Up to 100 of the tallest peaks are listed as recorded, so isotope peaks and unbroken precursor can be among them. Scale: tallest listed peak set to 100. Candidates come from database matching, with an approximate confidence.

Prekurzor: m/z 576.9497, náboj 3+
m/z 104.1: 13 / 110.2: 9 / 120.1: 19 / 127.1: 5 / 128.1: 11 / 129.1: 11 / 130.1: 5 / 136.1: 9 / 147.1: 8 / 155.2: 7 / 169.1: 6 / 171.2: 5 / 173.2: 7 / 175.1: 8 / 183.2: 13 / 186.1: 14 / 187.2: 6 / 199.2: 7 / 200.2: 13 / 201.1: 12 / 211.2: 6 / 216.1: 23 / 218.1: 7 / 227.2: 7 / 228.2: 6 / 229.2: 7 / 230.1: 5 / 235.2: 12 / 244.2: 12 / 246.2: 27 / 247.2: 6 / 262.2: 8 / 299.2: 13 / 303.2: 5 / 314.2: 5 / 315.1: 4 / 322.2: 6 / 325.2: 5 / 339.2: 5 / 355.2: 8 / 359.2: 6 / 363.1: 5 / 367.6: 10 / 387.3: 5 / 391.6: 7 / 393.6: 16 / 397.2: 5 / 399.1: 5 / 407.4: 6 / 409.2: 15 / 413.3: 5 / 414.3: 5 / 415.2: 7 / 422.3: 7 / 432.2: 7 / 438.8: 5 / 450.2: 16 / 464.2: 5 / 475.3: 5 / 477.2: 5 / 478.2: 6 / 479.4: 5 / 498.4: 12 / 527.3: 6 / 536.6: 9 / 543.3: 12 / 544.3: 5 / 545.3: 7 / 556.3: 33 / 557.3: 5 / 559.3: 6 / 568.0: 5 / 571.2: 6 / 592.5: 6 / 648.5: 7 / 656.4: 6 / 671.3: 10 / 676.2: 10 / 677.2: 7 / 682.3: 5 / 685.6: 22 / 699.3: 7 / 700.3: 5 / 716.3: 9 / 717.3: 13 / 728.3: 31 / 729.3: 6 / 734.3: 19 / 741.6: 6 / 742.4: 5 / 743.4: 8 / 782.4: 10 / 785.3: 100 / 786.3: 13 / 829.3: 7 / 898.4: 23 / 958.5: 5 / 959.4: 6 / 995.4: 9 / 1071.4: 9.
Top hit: TNFSLNGPLGGDFSFR, 0.99
Modifications: none | Share of listed intensity explained: 38% | Precursor neutral mass: 1727.827 Da
Ion assignments:
785.3  y7
556.3  y4
728.3  y6
216.1  b2
898.4  y8
120.1  imm(F)
734.3  b7
450.2  b4
409.2  y3
786.3  y7 M+1
717.3  b7-NH3
498.4  y9^2+
671.3  y5
716.3  b7-H2O
995.4  y9
175.1  y1
322.2  y2
729.3  y6 M+1
557.3  y4 M+1
363.1  b3

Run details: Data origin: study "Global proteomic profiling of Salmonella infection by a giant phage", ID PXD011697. Organism of origin: Salmonella phage SPN3US. Conditions of this sample: material: cells; medium: M9CA medium with glucose. The digestion used trypsin. Instrument of acquisition: Orbitrap Fusion Lumos. Expect fragment mass errors of up to 0.5 m/z.